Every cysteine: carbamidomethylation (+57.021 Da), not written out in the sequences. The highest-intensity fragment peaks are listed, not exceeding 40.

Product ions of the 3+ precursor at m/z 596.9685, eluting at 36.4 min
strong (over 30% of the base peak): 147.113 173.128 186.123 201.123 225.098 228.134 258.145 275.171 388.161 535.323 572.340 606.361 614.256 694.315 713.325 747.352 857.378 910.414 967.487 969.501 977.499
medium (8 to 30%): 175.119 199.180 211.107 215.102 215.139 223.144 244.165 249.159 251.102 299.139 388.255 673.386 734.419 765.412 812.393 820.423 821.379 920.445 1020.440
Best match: SHYPEVVDQQAFIQK [0.99]
Calculated mass: 1787.8842 Da
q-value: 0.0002
Residues whose order the peaks leave open: S1-H2, P4-E5, D8-Q9
Annotation:
y1	147.113
VD internal	215.102
b2	225.098
y2-NH3	258.145
y2	275.171
b3	388.161
y3	388.255
y4	535.323
y5	606.361
b5	614.256
b6	713.325
y6	734.419
b7	812.393
y8	977.499

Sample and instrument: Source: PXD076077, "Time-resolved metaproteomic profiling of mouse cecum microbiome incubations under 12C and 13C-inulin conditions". The proteins were cleaved with trypsin. Instrument: Orbitrap Fusion (fragmentation by HCD).